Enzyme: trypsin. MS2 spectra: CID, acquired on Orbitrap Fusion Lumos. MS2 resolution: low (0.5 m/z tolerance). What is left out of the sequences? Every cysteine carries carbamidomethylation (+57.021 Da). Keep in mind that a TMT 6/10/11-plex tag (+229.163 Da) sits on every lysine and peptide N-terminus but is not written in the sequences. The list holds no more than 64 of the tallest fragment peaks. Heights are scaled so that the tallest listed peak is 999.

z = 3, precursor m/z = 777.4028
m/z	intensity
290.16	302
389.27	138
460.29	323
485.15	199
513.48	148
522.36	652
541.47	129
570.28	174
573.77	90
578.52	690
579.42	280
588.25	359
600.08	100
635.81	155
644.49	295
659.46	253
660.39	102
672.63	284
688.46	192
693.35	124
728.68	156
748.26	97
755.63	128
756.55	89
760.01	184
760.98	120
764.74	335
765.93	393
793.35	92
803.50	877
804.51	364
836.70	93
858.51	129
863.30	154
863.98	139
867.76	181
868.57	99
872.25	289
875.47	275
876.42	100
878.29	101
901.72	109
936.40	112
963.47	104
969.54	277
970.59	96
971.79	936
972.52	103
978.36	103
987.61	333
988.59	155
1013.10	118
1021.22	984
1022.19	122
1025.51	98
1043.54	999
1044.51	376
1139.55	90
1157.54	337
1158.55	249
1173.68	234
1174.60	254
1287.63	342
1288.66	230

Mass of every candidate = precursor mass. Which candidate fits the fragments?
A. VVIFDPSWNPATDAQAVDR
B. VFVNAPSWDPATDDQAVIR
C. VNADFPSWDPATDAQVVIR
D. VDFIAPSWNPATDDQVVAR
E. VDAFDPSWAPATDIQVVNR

Which one? A, VVIFDPSWNPATDAQAVDR. Match counts for b and y ions: 18 for A, 4 for B, 2 for C, 1 for D and 1 for E.

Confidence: 0.99
Peak annotations: 290.16 y2, 389.27 y3, 460.29 y4, 513.48 a3 or y10-18^2, 522.36 y10^2, 541.47 b3, 570.28 y5-18 or y11-18^2, 588.25 y5, 644.49 b9^2, 659.46 y6, 660.39 y6+i, 672.63 y12^2, 688.46 b4, 693.35 b10^2, 728.68 b11^2, 764.74 y14^2, 803.50 b5, 804.51 b5+i, 836.70 b13^2, 872.25 b14^2, 875.47 y8, 876.42 y8+i, 969.54 b7-18, 970.59 b7-18+i, 971.79 b16^2, 987.61 b7, 988.59 b7+i, 1021.22 b17^2, 1025.51 y10-18, 1043.54 y10, 1044.51 y10+i, 1139.55 y11-18, 1157.54 y11, 1158.55 y11+i, 1173.68 b8, 1287.63 b9, 1288.66 b9+i